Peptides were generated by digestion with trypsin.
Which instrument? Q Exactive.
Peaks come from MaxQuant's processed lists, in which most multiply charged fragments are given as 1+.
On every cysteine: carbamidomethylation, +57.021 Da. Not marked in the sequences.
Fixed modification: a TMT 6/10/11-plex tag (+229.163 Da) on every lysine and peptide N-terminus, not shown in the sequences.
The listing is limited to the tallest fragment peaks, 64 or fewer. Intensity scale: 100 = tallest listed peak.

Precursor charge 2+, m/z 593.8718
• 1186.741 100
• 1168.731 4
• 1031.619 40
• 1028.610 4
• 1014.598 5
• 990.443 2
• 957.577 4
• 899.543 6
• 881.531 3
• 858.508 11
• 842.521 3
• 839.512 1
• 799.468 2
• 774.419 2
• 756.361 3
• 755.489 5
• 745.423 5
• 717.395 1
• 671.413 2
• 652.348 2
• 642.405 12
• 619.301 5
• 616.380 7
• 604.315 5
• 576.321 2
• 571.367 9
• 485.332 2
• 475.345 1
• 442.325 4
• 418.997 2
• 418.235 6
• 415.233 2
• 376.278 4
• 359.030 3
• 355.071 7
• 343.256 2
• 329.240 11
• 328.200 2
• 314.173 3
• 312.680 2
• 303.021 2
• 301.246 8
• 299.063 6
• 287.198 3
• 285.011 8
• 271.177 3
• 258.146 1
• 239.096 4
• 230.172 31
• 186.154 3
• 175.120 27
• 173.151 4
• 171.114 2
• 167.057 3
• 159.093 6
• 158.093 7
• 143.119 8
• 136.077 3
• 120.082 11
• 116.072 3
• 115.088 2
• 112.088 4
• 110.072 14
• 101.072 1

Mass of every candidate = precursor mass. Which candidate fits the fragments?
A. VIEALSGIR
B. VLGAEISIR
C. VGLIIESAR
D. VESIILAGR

Answer A: VIEALSGIR. Counting the matched b and y ions gives 11 for A, 6 for B, 3 for C and 3 for D.

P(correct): 0.99
Assigned peaks:
imm. R-NH3: 112.09
y1-NH3: 158.09
y1: 175.12
whole tag: 230.17
internal-LSG: 258.15
y2-NH3: 271.18
a1: 301.25
internal-IEA: 314.17
y3-NH3: 328.20
b1: 329.24
y4-NH3: 415.23
b2: 442.33
b3: 571.37
y6: 616.38
b4: 642.41
y7: 745.42
b5: 755.49
b6: 842.52
y8: 858.51
b7-H2O: 881.53
b7: 899.54
p: 1186.74